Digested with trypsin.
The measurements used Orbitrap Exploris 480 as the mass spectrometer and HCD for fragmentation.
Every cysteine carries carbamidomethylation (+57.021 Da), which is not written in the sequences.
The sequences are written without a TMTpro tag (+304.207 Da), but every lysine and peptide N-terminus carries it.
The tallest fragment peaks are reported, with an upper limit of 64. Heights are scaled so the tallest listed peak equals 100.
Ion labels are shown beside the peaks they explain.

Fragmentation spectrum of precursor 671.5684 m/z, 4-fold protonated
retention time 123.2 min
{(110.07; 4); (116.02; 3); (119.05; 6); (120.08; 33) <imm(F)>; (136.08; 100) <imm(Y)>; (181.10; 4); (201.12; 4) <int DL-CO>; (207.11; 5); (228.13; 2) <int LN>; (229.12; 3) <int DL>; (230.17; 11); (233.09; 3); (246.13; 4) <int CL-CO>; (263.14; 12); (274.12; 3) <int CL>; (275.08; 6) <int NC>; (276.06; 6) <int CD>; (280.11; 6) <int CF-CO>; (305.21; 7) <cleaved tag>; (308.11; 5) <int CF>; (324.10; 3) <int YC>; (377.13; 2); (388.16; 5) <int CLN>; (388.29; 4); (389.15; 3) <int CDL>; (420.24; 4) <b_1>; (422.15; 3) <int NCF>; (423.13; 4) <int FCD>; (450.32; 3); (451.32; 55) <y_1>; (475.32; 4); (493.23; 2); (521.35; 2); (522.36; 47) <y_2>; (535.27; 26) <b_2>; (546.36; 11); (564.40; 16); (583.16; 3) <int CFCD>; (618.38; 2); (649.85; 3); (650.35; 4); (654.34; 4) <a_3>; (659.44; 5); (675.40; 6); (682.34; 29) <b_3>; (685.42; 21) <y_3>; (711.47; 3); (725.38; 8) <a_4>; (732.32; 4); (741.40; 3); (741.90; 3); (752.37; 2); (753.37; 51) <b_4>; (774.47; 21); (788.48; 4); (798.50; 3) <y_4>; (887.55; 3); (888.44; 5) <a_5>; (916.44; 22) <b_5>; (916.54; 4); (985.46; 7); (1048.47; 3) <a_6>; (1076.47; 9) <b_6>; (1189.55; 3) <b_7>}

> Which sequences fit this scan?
{"DDFAYCLNCFCDLYAK": "99%"}
Probable co-eluting peptide: GLALDLEDGNFLK (3+, m/z 671.72): b_2 475.32, b_3 546.36, y_2 564.40, b_4 659.44, y_3 711.47, b_5 774.47, b_6 887.55